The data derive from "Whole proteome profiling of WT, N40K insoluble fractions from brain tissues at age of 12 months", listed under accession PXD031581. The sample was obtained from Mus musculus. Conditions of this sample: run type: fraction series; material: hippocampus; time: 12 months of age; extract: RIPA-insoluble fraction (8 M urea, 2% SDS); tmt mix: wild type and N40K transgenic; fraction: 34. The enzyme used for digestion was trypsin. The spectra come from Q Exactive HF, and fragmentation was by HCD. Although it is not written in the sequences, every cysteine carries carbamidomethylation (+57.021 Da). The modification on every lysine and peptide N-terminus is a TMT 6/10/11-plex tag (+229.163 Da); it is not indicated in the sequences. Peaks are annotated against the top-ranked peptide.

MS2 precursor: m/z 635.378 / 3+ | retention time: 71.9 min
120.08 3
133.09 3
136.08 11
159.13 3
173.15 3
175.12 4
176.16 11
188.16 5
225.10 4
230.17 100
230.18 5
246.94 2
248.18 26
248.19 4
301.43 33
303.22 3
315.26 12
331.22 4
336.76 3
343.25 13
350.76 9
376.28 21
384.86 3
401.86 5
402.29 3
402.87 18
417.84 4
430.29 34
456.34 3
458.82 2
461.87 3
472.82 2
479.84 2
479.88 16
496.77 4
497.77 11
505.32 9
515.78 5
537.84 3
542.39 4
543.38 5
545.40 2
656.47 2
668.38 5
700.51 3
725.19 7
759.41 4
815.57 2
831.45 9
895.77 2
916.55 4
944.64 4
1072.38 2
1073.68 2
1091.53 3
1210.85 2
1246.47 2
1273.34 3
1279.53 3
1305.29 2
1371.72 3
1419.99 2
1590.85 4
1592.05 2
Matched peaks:
y1 376.28
y2 505.32
y3 668.38
y4 831.45
y6 1091.53
b1 343.25
b2 700.51
b2(2+) 350.76
b4 944.64
b4(2+) 472.82
b5 1073.68
a1 315.26
imm. Y 136.08
intact tag 230.17
What it could be: {"LKIMEYYEK": "99%"}
Mods: only the fixed ones; Molecular formula: C81[13C]12H149N14[15N]3O22S; Monoisotopic mass: 1903.1097 Da; Explained intensity: 41%; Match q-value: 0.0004; Protein match: V-type proton ATPase subunit E 1 (Atp6v1e1, P50518); Protein positions: 51-59; Taxon: Mus musculus; Order taken from the database: none